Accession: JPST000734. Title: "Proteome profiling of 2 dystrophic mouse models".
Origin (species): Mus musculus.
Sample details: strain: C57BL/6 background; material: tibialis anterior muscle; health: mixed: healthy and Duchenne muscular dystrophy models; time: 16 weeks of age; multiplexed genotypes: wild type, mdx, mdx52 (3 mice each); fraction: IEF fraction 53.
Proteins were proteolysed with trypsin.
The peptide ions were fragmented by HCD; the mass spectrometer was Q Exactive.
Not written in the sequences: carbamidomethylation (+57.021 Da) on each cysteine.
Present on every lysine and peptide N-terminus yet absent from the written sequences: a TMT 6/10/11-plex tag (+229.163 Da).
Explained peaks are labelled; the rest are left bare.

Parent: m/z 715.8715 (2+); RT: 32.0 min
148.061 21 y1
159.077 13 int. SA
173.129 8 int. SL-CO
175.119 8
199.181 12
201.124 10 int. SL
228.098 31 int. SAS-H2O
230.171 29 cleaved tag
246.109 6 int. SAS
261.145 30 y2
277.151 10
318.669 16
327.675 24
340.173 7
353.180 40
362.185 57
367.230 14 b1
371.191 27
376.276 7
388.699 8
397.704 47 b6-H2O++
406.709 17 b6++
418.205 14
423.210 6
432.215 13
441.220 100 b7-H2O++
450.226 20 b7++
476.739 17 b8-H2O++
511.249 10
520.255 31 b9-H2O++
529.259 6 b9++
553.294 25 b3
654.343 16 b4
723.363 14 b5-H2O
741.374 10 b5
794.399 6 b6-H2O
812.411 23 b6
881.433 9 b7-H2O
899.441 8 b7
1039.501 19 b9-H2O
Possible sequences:
- HGETSASASLLE, probability 99%
Modified residues: only the fixed ones
Chemical formula: C57[13C]4H100N15[15N]O23
Matched intensity: 67%
From protein: Titin (Ttn, A2ASS6)
Taxon: Mus musculus
Observed mass: 1429.728 Da
Peptide ends: one end was not made by the enzyme